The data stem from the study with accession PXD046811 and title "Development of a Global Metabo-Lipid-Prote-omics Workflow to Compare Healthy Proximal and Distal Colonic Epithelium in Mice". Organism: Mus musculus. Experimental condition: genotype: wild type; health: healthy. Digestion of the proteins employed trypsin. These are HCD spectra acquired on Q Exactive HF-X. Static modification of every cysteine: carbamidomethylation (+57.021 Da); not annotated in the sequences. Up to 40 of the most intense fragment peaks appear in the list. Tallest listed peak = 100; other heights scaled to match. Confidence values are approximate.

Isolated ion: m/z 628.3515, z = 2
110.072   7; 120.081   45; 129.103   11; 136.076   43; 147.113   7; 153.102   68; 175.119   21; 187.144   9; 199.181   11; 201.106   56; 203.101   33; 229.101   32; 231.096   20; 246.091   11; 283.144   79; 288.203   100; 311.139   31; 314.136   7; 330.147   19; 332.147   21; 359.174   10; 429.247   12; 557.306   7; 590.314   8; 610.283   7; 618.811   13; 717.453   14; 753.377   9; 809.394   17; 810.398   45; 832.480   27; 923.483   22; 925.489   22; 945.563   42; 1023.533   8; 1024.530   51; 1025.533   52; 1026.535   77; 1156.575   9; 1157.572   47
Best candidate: FYLDGSTLVLK
How sure: 0.90
Modifications: none
Elemental formula: C60H94N12O17
Calculated mass: 1254.6860 Da
Precursor mass error: +2.0 ppm
Bond coverage: 4 of 10
Source protein: Hemicentin-2 (Hmcn2, A2AJ76)
Residues the ladder does not order: F1-Y2, G5-L10
Fragment ions:
mz,ion
283.144,a2
120.081,imm F
136.076,imm Y
945.563,y9
311.139,b2
832.480,y8
717.453,y7
129.103,y1-H2O
147.113,y1